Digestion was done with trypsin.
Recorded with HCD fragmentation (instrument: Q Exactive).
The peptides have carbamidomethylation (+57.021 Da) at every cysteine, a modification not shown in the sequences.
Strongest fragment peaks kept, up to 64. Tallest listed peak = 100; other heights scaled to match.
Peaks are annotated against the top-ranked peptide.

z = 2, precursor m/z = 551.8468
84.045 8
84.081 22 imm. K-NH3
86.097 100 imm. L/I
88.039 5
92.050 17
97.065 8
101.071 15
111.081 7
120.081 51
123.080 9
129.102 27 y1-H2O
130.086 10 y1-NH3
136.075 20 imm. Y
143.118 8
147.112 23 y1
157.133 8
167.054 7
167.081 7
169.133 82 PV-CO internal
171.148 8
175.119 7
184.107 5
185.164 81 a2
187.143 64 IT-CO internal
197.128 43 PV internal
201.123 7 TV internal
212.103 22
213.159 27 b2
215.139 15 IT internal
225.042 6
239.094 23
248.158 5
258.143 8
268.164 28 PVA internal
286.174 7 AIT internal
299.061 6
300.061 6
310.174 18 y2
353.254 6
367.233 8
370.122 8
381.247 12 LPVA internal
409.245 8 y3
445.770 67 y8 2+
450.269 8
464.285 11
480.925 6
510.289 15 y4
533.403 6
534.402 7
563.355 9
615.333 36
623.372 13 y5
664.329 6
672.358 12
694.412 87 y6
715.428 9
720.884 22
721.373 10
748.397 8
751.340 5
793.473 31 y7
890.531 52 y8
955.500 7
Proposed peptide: VLPVAITVYK
Match confidence: 99%
Lower-ranked matches: none found
Modified residues: none; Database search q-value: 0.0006; Neutral mass: 1101.679 Da; Residues whose order the peaks leave open: V1-L2